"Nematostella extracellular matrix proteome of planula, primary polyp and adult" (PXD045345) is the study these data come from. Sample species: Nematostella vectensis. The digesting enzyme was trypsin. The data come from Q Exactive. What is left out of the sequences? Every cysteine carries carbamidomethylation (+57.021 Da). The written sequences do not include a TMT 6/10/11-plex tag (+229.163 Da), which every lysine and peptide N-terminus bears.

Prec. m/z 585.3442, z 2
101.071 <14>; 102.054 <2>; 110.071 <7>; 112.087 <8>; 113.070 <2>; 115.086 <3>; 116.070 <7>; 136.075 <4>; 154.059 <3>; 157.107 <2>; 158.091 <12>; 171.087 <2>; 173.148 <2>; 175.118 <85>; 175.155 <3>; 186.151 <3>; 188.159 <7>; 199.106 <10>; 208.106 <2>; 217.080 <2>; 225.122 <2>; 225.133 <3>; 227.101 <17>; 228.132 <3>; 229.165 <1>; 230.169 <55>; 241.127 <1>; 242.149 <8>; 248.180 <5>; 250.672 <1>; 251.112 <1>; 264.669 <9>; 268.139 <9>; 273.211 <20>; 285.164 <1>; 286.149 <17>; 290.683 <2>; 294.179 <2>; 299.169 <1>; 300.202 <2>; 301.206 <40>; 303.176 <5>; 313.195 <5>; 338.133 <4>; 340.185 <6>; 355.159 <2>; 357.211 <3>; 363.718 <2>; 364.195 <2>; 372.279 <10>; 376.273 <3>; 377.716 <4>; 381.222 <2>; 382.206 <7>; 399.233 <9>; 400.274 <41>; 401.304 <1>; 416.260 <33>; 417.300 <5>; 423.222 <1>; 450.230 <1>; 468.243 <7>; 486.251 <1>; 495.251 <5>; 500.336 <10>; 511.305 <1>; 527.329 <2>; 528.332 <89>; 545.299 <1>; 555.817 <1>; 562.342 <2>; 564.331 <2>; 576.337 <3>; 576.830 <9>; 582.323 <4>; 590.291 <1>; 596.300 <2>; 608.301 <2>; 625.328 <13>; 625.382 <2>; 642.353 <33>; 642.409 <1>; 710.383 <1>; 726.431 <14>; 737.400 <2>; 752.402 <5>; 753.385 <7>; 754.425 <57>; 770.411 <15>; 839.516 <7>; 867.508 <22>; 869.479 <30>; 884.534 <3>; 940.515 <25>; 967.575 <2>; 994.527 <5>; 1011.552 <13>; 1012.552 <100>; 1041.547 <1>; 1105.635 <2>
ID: AVQPELQR - firm
Modifications: only the fixed ones
Monoisotopic mass: 1168.6767 Da
Precursor mass error: -2.4 ppm
Matched intensity: 71%
Bonds covered: 7 of 7
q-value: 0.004
Measured neutral mass: 1168.674 Da
Peptide ends: one end was not made by the enzyme
Order not fixed by the main ion series: none
Fragment assignments:
imm. Q: 101.071
imm. E: 102.054
imm. R-NH3: 112.087
y1-H2O: 157.107
y1-NH3: 158.091
y1: 175.118
PE-CO internal: 199.106
PE internal: 227.101
VQ internal: 228.132
intact tag: 230.169
LQ internal: 242.149
a1: 273.211
y2-H2O: 285.164
y2-NH3: 286.149
b1: 301.206
y2: 303.176
PEL internal: 340.185
QPE internal: 355.159
a2: 372.279
y3-NH3: 399.233
b2: 400.274
y3: 416.260
QPEL internal: 468.243
a3: 500.336
b3-NH3: 511.305
b3: 528.332
y4: 545.299
precursor-H2O 2+: 576.337
precursor-NH3 2+: 576.830
y5-NH3: 625.328
b4: 625.382
y5: 642.353
a5: 726.431
b5-NH3: 737.400
y6-H2O: 752.402
y6-NH3: 753.385
b5: 754.425
y6: 770.411
a6: 839.516
b6: 867.508
y7: 869.479